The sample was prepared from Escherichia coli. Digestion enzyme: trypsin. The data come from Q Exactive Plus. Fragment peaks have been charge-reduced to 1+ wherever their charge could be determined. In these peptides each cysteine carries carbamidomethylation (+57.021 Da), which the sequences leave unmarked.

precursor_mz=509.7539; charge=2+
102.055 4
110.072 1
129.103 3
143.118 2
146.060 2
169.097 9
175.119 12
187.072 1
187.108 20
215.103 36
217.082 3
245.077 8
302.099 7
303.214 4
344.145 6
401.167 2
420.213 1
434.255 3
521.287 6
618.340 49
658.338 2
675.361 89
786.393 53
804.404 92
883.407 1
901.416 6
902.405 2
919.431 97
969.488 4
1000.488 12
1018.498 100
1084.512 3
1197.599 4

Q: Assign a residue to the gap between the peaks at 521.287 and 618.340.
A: Observed difference: 97.053. Matching residue: proline (P). Residue mass: 97.053.

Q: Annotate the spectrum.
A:
y1 +R: 175.119
y2 +K: 303.214
y3 +M: 434.255
y4 +S: 521.287
y5 +P: 618.340
y6 +G: 675.361
y7 +E: 804.404
y8 +D: 919.431
b2 +VD: 215.103
b3 +E: 344.145
b4 +G: 401.167
y6-NH3: 658.338
y7-H2O: 786.393
y8-H2O: 901.416
y8-NH3: 902.405
a2: 187.108
precursor: 1018.498
EG internal: 187.072
DE-CO internal: 217.082
DE internal: 245.077
DEG internal: 302.099
imm E: 102.055

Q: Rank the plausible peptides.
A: VDEGPSMKR (confident)

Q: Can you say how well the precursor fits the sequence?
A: Theory gives m/z 509.7529; the error is then +1.9 ppm.

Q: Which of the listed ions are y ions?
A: y1, y2, y3, y4, y5, y6, y7 and y8.

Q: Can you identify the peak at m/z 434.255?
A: m/z 434.255 is due to y3, that is, the last 3 residues (MKR), charge 1+.

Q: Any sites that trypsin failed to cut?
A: n = 1; after K8.